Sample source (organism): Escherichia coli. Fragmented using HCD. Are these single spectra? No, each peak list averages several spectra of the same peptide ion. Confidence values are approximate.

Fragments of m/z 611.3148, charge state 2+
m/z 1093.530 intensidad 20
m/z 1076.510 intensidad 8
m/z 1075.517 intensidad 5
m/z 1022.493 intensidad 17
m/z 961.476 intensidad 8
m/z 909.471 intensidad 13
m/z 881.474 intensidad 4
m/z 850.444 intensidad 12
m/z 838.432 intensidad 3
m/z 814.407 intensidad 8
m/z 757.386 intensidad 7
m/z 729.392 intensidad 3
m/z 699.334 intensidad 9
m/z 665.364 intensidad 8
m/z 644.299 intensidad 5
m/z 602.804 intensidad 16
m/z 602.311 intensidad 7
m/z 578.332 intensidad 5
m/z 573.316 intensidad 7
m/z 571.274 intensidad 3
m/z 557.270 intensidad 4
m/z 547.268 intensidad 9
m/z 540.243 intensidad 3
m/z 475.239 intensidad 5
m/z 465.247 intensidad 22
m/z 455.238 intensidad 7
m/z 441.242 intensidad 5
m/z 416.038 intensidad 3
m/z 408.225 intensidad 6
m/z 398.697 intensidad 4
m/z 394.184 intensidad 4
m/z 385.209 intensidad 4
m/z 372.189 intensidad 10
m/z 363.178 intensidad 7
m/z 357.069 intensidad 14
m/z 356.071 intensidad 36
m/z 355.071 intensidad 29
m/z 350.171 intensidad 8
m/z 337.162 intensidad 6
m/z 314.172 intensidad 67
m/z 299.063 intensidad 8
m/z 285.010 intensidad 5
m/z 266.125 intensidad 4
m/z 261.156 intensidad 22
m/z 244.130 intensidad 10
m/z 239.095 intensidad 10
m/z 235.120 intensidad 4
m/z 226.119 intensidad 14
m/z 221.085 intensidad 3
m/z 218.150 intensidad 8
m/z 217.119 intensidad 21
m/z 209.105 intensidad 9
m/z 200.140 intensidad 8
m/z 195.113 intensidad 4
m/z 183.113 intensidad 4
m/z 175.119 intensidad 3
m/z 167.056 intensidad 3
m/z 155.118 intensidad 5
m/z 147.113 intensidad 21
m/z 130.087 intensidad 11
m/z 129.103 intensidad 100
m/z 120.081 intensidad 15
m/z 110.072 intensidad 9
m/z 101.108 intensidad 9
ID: KAGDGQSIGFNK
Certainty: 99%
Not ruled out: none
PTMs: none
Cleavages seen: 9 of 11
Ions assigned:
101.108: a1
120.081: Imm-F
129.103: y1-H2O
130.087: y1-NH3
147.113: y1
183.113: b2-NH3
200.140: b2
244.130: y2-NH3
261.156: y2
372.189: b4
408.225: y3
465.247: y4
540.243: b6-NH3
547.268: y11^2
557.270: b6
578.332: y5
602.311: precursor-H2O^2
602.804: precursor-NH3^2
644.299: b7
665.364: y6
729.392: a8
757.386: b8
814.407: b9
850.444: y8
961.476: b10
1022.493: y10
1075.517: b11
1076.510: y11-NH3
1093.530: y11